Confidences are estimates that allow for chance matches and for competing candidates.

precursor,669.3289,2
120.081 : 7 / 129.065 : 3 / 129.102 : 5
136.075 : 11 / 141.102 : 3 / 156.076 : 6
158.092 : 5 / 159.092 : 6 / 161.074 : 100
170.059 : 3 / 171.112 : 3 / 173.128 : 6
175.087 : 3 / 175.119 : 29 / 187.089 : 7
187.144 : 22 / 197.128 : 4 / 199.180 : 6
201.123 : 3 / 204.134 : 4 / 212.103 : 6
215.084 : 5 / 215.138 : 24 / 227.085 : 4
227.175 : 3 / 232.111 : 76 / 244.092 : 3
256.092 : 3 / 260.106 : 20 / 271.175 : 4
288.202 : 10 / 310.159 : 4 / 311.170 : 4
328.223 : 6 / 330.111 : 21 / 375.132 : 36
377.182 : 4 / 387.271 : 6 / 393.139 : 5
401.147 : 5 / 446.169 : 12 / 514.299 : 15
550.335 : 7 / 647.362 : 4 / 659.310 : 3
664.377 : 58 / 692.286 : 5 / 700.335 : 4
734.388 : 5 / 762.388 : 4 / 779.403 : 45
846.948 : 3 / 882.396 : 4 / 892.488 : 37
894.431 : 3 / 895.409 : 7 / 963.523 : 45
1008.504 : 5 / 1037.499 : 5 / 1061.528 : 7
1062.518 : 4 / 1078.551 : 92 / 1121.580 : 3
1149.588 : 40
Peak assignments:
161.07 a1
1078.55 y9
232.11 a2
664.38 y5
779.40 y6
963.52 y8
1149.59 y10
892.49 y7
375.13 b3
175.12 y1
260.11 b2
446.17 b4
136.08 imm Y
288.20 y2
550.34 y4
1061.53 y9-NH3
387.27 y3
393.14 internal DNY
158.09 y1-NH3
271.18 y2-NH3
377.18 internal NYV
Call: [Carbamidomethyl]-MADALDNYVIR (moderate, 80%) / M[Carbamidomethyl]ADALDNYVIR (very low, 10%)
Protein match: Propionyl-CoA carboxylase alpha chain, mitochondrial (PCCA, P05165)
Location: 466-476
Measured neutral mass: 1336.643 Da

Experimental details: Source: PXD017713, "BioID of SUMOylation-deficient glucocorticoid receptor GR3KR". Sample organism: Homo sapiens. Sample details: strain: Flp-In 293 T-REx; material: cells; genotype: BirA*-GR3KR SUMOylation-deficient glucocorticoid receptor (K277,293,703R), tetracycline-inducible; treatment: dexamethasone; time: 6 h; extract: Strep-Tactin biotin pull-down. Protease: trypsin. Acquisition: HCD on LTQ Orbitrap Elite.